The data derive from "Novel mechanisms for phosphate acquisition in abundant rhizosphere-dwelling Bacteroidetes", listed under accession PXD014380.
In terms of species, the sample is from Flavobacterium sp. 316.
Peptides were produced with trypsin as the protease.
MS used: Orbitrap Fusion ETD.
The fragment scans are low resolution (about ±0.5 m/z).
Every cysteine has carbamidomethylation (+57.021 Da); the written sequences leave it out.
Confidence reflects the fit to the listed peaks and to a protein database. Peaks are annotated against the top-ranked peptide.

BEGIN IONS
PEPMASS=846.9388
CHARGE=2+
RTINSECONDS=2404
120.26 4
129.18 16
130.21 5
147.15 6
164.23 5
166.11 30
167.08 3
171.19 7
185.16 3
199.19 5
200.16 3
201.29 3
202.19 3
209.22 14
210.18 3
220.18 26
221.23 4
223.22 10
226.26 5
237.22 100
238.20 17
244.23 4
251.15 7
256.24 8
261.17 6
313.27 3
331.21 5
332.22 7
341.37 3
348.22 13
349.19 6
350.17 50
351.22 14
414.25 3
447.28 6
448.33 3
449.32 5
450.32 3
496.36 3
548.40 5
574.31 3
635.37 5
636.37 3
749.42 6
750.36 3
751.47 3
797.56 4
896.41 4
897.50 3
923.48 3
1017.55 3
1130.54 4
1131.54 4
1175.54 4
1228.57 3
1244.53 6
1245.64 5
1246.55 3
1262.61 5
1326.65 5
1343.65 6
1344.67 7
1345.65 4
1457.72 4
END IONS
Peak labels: y1+ = 147.15, y2+ = 261.17, y3+ = 348.22, y4+ = 447.28, y5+ = 548.40, y6+ = 635.37, y7+ = 749.42, y8+ = 896.41, y10+ = 1130.54, y11+ = 1244.53, y12+ = 1343.65, b2+ = 237.22, b3+ = 350.17, b4+ = 449.32, y1-H2O+ = 129.18, y2-NH3+ = 244.23, y3-NH3+ = 331.21, y12-NH3+ = 1326.65, b2-NH3+ = 220.18, b3-H2O+ = 332.22, b11-H2O+ = 1228.57, a2+ = 209.22, b3+ isotope = 351.22, y7+ isotope = 750.36, y8+ isotope = 897.50, y11+ isotope = 1245.64
Possible sequences:
- VHIVNSFFNSTVSNK 99%
Modifications: none | Elemental formula: C76H117N21O23 | Calculated monoisotopic mass: 1691.8631 Da | Peptide ends: one end was not made by the enzyme | Order not fixed by the main ion series: V1-H2, S6-F7